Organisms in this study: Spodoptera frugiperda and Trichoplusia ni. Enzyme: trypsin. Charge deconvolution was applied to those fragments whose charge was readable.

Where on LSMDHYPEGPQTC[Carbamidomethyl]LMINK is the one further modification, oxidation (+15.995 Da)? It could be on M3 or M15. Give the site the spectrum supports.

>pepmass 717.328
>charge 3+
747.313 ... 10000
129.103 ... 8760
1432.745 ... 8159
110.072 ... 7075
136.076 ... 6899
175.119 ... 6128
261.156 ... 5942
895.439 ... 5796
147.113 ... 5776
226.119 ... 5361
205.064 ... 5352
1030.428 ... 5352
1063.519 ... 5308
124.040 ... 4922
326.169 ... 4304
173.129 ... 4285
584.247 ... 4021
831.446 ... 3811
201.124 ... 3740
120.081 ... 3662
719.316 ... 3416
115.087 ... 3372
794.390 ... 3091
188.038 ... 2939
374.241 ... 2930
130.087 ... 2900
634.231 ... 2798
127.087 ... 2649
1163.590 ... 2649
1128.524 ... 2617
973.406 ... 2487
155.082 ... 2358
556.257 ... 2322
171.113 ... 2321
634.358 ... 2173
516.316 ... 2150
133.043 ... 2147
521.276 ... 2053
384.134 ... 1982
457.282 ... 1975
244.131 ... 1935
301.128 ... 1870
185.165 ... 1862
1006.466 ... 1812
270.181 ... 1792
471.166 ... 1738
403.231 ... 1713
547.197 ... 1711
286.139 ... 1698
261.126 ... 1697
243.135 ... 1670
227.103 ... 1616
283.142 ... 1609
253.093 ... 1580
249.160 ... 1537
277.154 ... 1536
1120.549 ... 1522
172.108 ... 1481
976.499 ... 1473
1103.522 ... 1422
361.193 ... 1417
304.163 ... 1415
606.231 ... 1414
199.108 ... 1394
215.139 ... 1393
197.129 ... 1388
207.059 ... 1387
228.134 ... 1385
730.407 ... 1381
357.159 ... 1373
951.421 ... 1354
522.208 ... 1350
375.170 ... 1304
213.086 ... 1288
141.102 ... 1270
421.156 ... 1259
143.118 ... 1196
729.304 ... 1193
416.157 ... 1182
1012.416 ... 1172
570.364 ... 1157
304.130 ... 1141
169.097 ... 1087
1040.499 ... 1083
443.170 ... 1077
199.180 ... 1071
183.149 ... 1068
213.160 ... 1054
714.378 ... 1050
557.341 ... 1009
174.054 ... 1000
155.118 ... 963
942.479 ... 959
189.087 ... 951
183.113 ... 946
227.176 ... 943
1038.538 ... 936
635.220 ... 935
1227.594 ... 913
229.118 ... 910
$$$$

Ion(s) b6 at 747.313, y7 at 895.439 and b9 at 1030.428: match for M15, no match for M3. With the modification at M15, the peptide reads LSMDHYPEGPQTC[Carbamidomethyl]LM[Oxidation]INK.

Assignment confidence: firm, 99%
Marked peaks:
110.07 → imm H
129.10 → y1-H2O
130.09 → y1-NH3
133.04 → imm C(cam)
136.08 → imm Y
147.11 → y1
173.13 → a2
183.11 → b2-H2O
201.12 → b2
244.13 → y2-NH3
261.16 → y2
283.14 → internal GPQ
357.16 → internal TC[Carbamidomethyl]L-H2O
374.24 → y3
375.17 → internal TC[Carbamidomethyl]L
384.13 → internal MDH
416.16 → internal DHY
421.16 → internal C[Carbamidomethyl]LM[Oxidation]
471.17 → internal SMDH
521.28 → y4
522.21 → internal TC[Carbamidomethyl]LM[Oxidation]
547.20 → internal MDHY
556.26 → a5
570.36 → y5-CH4SO
584.25 → b5
634.36 → y5
719.32 → a6
729.30 → b6-H2O
747.31 → b6
794.39 → y6
895.44 → y7
973.41 → b8
1006.47 → y8-NH3
1012.42 → b9-H2O
1030.43 → b9
1103.52 → y9-NH3
1120.55 → y9